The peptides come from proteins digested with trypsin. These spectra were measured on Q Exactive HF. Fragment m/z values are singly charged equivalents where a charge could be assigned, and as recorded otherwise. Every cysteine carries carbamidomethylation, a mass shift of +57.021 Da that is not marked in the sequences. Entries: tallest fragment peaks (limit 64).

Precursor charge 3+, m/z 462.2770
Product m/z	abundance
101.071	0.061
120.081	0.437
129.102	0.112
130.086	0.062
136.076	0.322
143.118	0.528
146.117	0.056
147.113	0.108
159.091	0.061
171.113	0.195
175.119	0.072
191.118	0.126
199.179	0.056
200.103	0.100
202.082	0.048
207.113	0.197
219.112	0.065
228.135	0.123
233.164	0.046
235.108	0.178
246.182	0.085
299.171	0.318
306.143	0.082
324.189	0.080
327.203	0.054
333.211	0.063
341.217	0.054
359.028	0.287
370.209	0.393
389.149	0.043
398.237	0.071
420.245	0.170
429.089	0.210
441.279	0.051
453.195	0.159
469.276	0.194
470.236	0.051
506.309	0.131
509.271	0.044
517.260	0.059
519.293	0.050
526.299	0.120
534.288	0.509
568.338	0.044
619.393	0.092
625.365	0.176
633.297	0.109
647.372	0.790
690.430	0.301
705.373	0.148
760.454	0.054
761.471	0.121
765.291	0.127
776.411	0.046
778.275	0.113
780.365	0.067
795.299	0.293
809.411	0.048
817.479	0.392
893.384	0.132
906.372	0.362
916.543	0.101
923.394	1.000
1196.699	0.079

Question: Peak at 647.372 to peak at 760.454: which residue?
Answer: The distance between the peaks is 113.082, which fits the residue mass of leucine or isoleucine (L/I), 113.084.

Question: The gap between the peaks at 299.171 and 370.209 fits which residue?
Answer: The gap amounts to 71.038; the matching residue is alanine (A) at residue mass 71.037.

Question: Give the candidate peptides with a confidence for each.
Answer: AVQAVVGILNSSVK
Certainty: confident

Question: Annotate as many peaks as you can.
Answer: 101.071 [immonium Q] | 129.102 [y(1)-H2O] | 130.086 [y(1)-NH3] | 143.118 [a(2)] | 147.113 [y(1)] | 171.113 [b(2)] | 200.103 [QA internal] | 202.082 [NS internal] | 228.135 [VQ internal] | 246.182 [y(2)] | 299.171 [b(3)] | 324.189 [y(6)²⁺] | 327.203 [AVVG internal] | 333.211 [y(3)] | 341.217 [ILN internal] | 370.209 [b(4)] | 398.237 [VQAV internal] | 420.245 [y(4)] | 441.279 [a(5)] | 469.276 [b(5)] | 517.260 [y(5)-NH3] | 534.288 [y(5)] | 625.365 [b(7)] | 647.372 [y(6)] | 760.454 [y(7)] | 817.479 [y(8)] | 916.543 [y(9)] | 1196.699 [y(12)-H2O]